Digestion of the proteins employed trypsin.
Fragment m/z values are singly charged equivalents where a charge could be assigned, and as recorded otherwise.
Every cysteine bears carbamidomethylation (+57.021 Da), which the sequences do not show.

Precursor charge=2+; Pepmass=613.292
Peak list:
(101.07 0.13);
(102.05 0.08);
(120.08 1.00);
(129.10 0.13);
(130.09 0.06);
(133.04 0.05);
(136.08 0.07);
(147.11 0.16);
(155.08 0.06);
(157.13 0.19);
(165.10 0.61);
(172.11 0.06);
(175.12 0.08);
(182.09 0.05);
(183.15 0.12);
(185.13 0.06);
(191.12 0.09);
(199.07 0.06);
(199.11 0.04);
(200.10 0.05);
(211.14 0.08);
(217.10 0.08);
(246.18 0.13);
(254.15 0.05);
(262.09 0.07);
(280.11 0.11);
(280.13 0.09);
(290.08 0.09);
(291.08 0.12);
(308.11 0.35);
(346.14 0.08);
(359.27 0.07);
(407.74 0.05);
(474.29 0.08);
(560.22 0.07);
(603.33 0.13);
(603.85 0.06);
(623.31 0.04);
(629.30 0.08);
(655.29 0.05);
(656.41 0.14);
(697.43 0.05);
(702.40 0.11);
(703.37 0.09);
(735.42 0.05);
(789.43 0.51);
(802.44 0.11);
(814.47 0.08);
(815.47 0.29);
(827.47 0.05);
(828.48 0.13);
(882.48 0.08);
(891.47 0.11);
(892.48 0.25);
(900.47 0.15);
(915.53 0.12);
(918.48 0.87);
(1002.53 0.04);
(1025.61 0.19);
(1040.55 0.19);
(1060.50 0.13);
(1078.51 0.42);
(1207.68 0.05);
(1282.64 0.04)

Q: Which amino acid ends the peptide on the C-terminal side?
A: Lysine, K.

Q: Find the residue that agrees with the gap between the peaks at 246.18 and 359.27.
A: Difference 113.09, in line with leucine or isoleucine (L/I) (residue mass 113.08).

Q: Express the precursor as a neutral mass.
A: The expression (m/z − 1.00728) × 2 evaluates to 1224.569 Da.

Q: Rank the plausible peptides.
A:
- FCESVEDIVK 99%

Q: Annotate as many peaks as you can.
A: 120.08 [immonium F]; 918.48 [y8]; 789.43 [y7]; 1078.51 [y9]; 308.11 [b2]; 147.11 [y1]; 900.47 [y8-H2O]; 603.33 [y5]; 246.18 [y2]; 129.10 [y1-H2O]; 1060.50 [y9-H2O]; 280.11 [a2]; 702.40 [y6]; 290.08 [internal CE]; 474.29 [y4]; 102.05 [immonium E]; 262.09 [internal CE-CO]; 359.27 [y3]; 130.09 [y1-NH3]; 133.04 [immonium C(cam)]